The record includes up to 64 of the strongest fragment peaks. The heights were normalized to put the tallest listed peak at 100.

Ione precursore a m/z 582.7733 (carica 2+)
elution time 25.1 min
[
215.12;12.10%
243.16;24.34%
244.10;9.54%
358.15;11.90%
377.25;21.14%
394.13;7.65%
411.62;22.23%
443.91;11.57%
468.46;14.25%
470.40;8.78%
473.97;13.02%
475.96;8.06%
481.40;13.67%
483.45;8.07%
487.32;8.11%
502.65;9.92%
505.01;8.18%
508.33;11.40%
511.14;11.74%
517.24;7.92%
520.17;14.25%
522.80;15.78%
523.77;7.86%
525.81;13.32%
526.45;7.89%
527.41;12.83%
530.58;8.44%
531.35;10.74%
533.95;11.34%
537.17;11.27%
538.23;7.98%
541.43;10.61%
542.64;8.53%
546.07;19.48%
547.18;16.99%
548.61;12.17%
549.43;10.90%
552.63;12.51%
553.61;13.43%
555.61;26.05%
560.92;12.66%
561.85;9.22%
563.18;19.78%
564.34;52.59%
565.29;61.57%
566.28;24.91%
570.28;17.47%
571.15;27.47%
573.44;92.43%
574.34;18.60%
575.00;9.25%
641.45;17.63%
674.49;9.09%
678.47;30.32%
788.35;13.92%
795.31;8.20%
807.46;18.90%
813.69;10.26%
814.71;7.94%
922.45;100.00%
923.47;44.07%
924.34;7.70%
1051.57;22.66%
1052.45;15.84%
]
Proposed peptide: IEDEDSVTTR, secure
Modified residues: none
Molecular formula: C46H77N13O22
Theoretical neutral mass: 1163.5306 Da
Bonds covered: 5 of 9
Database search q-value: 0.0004
Species: Clostridioides difficile
Observed mass: 1163.532 Da
Residues the ladder does not order: D5-V7, T8-R10
Ions assigned:
[
215.12;12.10% [a2]
243.16;24.34% [b2]
244.10;9.54% [n/a]
358.15;11.90% [b3]
377.25;21.14% [y3]
394.13;7.65% [n/a]
411.62;22.23% [n/a]
443.91;11.57% [n/a]
468.46;14.25% [n/a]
470.40;8.78% [n/a]
473.97;13.02% [n/a]
475.96;8.06% [n/a]
481.40;13.67% [n/a]
483.45;8.07% [n/a]
487.32;8.11% [b4]
502.65;9.92% [n/a]
505.01;8.18% [n/a]
508.33;11.40% [n/a]
511.14;11.74% [n/a]
517.24;7.92% [y9-H2O²⁺]
520.17;14.25% [n/a]
522.80;15.78% [n/a]
523.77;7.86% [n/a]
525.81;13.32% [n/a]
526.45;7.89% [y9²⁺]
527.41;12.83% [n/a]
530.58;8.44% [n/a]
531.35;10.74% [n/a]
533.95;11.34% [n/a]
537.17;11.27% [n/a]
538.23;7.98% [n/a]
541.43;10.61% [n/a]
542.64;8.53% [n/a]
546.07;19.48% [n/a]
547.18;16.99% [n/a]
548.61;12.17% [n/a]
549.43;10.90% [n/a]
552.63;12.51% [n/a]
553.61;13.43% [n/a]
555.61;26.05% [n/a]
560.92;12.66% [n/a]
561.85;9.22% [n/a]
563.18;19.78% [n/a]
564.34;52.59% [n/a]
565.29;61.57% [n/a]
566.28;24.91% [n/a]
570.28;17.47% [n/a]
571.15;27.47% [n/a]
573.44;92.43% [precursor-H2O²⁺]
574.34;18.60% [n/a]
575.00;9.25% [n/a]
641.45;17.63% [n/a]
674.49;9.09% [n/a]
678.47;30.32% [y6]
788.35;13.92% [b7]
795.31;8.20% [n/a]
807.46;18.90% [y7]
813.69;10.26% [n/a]
814.71;7.94% [n/a]
922.45;100.00% [y8]
923.47;44.07% [y8+i]
924.34;7.70% [n/a]
1051.57;22.66% [y9]
1052.45;15.84% [y9+i]
]

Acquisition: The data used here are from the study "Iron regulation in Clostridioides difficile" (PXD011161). The sample was prepared from Clostridioides difficile 050-P50-2011. Sample conditions: material: cells (cytoplasmic proteome); genotype: wild type; treatment: high iron; dose: 15 µM iron; time: exponential growth phase; medium: Clostridium difficile minimal medium (CDMM). Digestion of the proteins employed trypsin. Mass spectrometer LTQ Orbitrap Elite, fragmentation CID. Low-resolution MS/MS; allow 0.5 m/z on fragment masses.